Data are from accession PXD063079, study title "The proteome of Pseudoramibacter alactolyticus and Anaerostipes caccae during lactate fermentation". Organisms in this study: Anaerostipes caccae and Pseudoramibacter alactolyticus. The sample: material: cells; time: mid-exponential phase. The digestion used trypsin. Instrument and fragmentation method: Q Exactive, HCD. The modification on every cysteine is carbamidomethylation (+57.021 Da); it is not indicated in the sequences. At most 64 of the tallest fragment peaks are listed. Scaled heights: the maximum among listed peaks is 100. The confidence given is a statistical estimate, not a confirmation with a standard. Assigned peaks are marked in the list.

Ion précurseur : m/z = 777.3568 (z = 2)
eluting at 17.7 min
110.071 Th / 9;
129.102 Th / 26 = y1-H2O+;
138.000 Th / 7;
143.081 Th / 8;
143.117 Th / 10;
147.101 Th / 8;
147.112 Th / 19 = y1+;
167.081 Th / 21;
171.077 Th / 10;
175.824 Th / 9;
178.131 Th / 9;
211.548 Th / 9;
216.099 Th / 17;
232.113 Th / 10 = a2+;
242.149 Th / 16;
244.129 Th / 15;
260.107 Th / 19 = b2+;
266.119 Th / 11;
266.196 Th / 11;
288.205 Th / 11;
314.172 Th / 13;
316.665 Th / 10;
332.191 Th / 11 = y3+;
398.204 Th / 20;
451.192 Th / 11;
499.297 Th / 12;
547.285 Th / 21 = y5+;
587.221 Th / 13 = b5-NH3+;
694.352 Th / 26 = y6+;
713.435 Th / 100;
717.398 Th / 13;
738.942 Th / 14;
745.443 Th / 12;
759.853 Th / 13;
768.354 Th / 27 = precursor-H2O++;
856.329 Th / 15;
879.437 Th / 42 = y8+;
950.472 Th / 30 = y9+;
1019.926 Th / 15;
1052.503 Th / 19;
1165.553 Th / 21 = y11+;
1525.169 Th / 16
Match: QMENTAGQFNTNAK [very strong]
Elemental formula: C63H100N20O24S; Calculated monoisotopic mass: 1552.6940 Da; Precursor mass error: +3.2 ppm; Intensity explained: 36%; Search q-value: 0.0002; Protein match: Lipoprotein (ANACAC_00130, B0M9K7); Taxon: Anaerostipes caccae